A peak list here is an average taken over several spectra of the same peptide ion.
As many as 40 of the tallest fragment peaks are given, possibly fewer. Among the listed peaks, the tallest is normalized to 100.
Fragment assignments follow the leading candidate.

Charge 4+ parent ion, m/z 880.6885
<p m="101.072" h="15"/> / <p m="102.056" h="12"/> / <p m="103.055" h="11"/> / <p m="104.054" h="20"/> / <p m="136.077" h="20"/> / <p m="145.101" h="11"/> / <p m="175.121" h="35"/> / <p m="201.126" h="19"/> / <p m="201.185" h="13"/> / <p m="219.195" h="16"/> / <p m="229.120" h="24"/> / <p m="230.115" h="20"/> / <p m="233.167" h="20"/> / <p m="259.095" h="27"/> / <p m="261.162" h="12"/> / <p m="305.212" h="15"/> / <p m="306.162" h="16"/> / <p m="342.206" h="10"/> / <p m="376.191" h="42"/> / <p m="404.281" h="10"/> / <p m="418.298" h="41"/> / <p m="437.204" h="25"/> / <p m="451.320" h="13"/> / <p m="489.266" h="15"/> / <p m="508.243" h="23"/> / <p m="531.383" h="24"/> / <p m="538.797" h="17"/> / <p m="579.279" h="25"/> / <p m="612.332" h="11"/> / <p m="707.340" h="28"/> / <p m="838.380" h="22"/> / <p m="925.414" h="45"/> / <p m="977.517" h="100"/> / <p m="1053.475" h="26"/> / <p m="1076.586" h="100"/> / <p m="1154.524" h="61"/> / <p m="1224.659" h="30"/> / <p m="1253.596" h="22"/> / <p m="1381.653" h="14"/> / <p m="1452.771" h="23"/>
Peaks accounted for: 101.07 (Imm-Q), 102.06 (Imm-E), 104.05 (Imm-M), 175.12 (y1), 201.13 (internal VT), 229.12 (internal LD), 230.12 (internal TQ), 233.17 (internal FI-CO), 261.16 (internal FI), 305.21 (intact tag), 306.16 (y2), 342.21 (internal IDL), 376.19 (internal FID), 418.30 (b1), 437.20 (y3), 508.24 (y4), 531.38 (b2), 579.28 (y5), 707.34 (y6), 838.38 (y7), 925.41 (y8), 977.52 (b6), 1053.48 (y9), 1076.59 (b7), 1154.52 (y10), 1253.60 (y11), 1381.65 (y13)
Leading candidate: (itraq8)-LLDSEDVFIDLLTDSGTGAVTQSMQAAMMR [almost certain, 99%]
Mods: an iTRAQ 8-plex tag on the N-terminus
Explained intensity: 79%
Organism: Escherichia coli
Order taken from the database: D3-D6, F8-T17, G18-A19

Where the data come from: The sample comes from Escherichia coli. Acquired with HCD fragmentation.